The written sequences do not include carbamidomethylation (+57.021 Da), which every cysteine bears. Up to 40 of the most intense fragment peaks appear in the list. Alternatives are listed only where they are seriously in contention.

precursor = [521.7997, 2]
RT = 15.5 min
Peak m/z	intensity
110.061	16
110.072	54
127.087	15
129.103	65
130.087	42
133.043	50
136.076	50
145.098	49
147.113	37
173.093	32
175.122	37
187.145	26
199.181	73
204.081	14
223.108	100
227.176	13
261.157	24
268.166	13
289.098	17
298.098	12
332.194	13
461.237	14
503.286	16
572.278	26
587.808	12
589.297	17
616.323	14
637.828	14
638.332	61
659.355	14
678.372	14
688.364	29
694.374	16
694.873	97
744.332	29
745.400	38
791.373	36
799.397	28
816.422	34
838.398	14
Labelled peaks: {"147.113": "y1 +K", "261.157": "y2 +N", "332.194": "y3 +A", "461.237": "y4 +E", "589.297": "y5 +Q", "688.364": "y6 +V", "816.422": "y7 +Q", "227.176": "b2 +II", "129.103": "y1-H2O", "130.087": "y1-NH3", "799.397": "y7-NH3", "694.374": "b6-NH3", "199.181": "a2"}
Suggested sequence: IIQVQEANK
Match confidence: 0.99
Modified residues: none
Chemical formula: C45H79N13O15
Calculated mass: 1041.5819 Da
Explained intensity: 32%
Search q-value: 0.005
Source protein: Tenascin (TNC, P24821)
Organism: Homo sapiens
Observed mass: 1041.585 Da
Termini: one end was not made by the enzyme
Order not shown by the fragments: none

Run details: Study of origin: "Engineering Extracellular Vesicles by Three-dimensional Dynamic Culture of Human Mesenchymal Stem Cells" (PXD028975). Source organism: Homo sapiens. Sample details: strain: primary bone marrow mesenchymal stem cells; material: extracellular vesicles from conditioned medium; treatment: 3D dynamic aggregate culture; medium: alpha-MEM with 10% EV-depleted fetal bovine serum; extract: PEG precipitation, S-trap digest, high pH reversed-phase fractionation. Protein digestion was performed with trypsin. Analysis was carried out on Q Exactive HF.